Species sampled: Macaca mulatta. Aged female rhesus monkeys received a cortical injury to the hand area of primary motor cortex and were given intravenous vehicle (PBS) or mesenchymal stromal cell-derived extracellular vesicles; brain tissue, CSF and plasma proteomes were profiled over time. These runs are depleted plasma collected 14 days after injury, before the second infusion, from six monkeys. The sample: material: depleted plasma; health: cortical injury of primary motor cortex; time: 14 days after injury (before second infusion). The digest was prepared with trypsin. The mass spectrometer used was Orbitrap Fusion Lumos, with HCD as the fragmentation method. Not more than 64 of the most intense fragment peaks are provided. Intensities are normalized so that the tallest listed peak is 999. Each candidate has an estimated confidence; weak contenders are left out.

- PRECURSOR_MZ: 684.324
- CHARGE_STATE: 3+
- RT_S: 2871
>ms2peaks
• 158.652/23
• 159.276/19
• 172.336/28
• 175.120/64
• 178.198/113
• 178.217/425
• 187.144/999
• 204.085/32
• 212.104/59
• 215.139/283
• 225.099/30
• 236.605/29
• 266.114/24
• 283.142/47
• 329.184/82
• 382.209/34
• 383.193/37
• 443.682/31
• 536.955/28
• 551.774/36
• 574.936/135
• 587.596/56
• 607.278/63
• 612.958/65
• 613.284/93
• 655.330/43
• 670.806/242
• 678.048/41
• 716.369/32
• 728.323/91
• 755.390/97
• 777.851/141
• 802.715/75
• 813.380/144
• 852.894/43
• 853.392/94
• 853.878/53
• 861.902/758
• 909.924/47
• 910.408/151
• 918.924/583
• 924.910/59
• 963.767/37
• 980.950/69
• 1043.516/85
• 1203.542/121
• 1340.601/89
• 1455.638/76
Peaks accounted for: 175.120: y1 +R | 755.390: y6 | 1043.516: y8 +C(cam)K | 1203.542: y9 +C(cam) | 1340.601: y10 +H | 670.806: y10^2 | 1455.638: y11 +D | 728.323: y11^2 | 777.851: y12^2 +V | 813.380: y13^2 +A | 861.902: y14^2 +P | 574.936: y14^3 | 918.924: y15^2 +N | 215.139: b2 +TI | 329.184: b3 +N | 852.894: y14-18^2 | 853.392: y14-17^2 | 909.924: y15-18^2 | 910.408: y15-17^2 | 187.144: a2 | 212.104: internal NP | 283.142: internal NPA | 382.209: internal NPAV | 383.193: internal PAVD
Peptide call: TINPAVDHC(cam)C(cam)KTNFAFR
Probability: 99%
Modified residues: carbamidomethylation on C9 and carbamidomethylation on C10; Theoretical neutral mass: 2049.9513 Da; Measured neutral mass: 2049.950 Da; Residues whose order the peaks leave open: T1-I2, C10-K11, T12-F16